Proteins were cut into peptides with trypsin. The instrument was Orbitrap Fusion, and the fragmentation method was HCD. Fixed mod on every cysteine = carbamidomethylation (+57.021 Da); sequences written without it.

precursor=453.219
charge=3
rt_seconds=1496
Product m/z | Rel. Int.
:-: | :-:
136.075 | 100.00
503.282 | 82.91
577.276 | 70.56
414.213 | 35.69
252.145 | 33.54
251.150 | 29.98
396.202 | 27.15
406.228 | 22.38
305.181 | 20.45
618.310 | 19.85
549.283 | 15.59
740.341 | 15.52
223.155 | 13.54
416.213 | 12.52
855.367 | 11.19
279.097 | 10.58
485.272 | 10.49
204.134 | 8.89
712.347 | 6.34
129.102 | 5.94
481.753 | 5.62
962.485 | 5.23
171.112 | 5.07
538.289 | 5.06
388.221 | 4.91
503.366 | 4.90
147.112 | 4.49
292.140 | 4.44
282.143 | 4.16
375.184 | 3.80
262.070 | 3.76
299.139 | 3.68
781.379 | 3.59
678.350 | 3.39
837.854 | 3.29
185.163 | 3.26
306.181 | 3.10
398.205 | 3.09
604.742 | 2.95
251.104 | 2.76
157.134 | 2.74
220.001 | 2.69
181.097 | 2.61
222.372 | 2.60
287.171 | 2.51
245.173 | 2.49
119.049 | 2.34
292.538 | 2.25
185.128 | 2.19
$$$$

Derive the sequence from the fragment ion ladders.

The neutral mass of the precursor (m/z 453.219, 3+) is 1356.635 Da.

The y series is read from the C-terminus and starts from water plus a proton (19.018):
y1 147.112: +128.094 = K
y2 204.134: +57.022 = G
y3 305.181: +101.047 = T
y4 406.228: +101.047 = T
y5 503.282: +97.054 = P
y6 618.310: +115.028 = D
y7 781.379: +163.069 = Y
Subtracting the last y ion from MH+: 576.26 = a gap (residues unknown)

The b-ion series, read from the N-terminus, with a start of 1.007 (one proton):
b2 251.150: +250.143 = a gap that fits H + L/I (order open)
b3 414.213: +163.063 = Y
b4 577.276: +163.063 = Y
b5 740.341: +163.065 = Y
b6 855.367: +115.026 = D

Reading, N- to C-terminus: [gap 250.143]YYYDPTTGK (unresolved stretches are given as masses).

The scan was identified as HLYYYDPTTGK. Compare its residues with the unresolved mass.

- HL: calculated 250.143, observed 250.143
Whole peptide: calculated 1356.635 Da, measured 1356.635.

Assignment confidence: near certain
Identified fragments: 129.102 is y1-H2O | 136.075 is imm(Y) | 147.112 is y1 | 204.134 is y2 | 223.155 is a2 | 251.104 is YD-CO internal | 251.150 is b2 | 252.145 is y5++ | 279.097 is YD internal | 287.171 is y3-H2O | 305.181 is y3 | 388.221 is y4-H2O | 396.202 is b3-H2O | 406.228 is y4 | 414.213 is b3 | 485.272 is y5-H2O | 503.282 is y5 | 549.283 is a4 | 577.276 is b4 | 618.310 is y6 | 712.347 is a5 | 740.341 is b5 | 781.379 is y7 | 855.367 is b6